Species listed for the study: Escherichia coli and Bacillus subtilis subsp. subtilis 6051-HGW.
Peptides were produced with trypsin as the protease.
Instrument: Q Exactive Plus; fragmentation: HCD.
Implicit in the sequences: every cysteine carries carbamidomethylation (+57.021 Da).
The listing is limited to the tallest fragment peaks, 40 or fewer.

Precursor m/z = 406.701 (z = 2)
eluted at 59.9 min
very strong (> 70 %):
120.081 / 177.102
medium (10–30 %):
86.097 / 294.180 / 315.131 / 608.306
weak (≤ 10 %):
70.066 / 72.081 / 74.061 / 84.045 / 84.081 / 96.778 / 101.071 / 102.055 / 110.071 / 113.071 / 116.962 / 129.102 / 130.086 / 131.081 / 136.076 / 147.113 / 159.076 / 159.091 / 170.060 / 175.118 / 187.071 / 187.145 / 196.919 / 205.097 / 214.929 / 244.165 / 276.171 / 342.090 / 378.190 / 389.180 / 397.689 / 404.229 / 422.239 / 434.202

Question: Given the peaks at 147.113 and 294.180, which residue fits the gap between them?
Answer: The separation is 147.067, consistent with phenylalanine (F) at residue mass 147.068.

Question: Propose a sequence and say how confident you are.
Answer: GFGEQFK (99%)

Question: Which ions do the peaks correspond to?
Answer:
ion	m/z
immonium E-H2O	84.045
immonium K-NH3	84.081
immonium Q	101.071
immonium E	102.055
immonium F	120.081
y(1)-H2O	129.102
y(1)-NH3	130.086
y(1)	147.113
int GE-CO	159.076
a(2)	177.102
int GE	187.071
b(2)	205.097
y(2)-H2O	276.171
y(2)	294.180
int GEQ	315.131
y(6)²⁺	378.190
y(3)-H2O	404.229
y(3)	422.239
y(5)	608.306